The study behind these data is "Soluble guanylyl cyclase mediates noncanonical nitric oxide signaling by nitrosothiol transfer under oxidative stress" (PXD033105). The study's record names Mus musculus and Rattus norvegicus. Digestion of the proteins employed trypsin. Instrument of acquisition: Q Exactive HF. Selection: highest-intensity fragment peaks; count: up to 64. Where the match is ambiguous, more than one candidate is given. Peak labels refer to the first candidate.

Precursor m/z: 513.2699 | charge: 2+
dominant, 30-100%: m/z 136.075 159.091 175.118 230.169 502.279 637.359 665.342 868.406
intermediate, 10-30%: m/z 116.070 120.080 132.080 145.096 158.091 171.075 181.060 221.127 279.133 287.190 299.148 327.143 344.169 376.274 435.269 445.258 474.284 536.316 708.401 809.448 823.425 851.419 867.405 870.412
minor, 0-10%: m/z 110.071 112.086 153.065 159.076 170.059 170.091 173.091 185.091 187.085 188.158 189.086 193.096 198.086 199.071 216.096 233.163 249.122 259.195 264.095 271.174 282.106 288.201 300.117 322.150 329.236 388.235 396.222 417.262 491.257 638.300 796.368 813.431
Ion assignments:
m/z 175.118: y1 +R
m/z 638.300: y5
m/z 287.190: b1 +(tmt)-G
m/z 388.235: b2 +T
m/z 445.258: b3 +G
m/z 502.279: b4 +G
m/z 665.342: b5 +Y
m/z 851.419: b6 +W
m/z 158.091: y1-17
m/z 344.169: y2-17
m/z 259.195: a1
m/z 417.262: a3
m/z 474.284: a4
m/z 823.425: a6
m/z 159.076: internal TG
m/z 198.086: internal TGG-18
m/z 216.096: internal TGG
m/z 112.086: Imm-R-17
m/z 136.075: Imm-Y
m/z 159.091: Imm-W
m/z 230.169: tag ion
Putative peptide: (tmt)-GTGGYWR (firm)
Calculated monoisotopic mass: 1024.5293 Da
Intensity explained: 50%
Bonds covered: 6 of 6
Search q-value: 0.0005
Organism: Rattus norvegicus
Precursor neutral mass: 1024.525 Da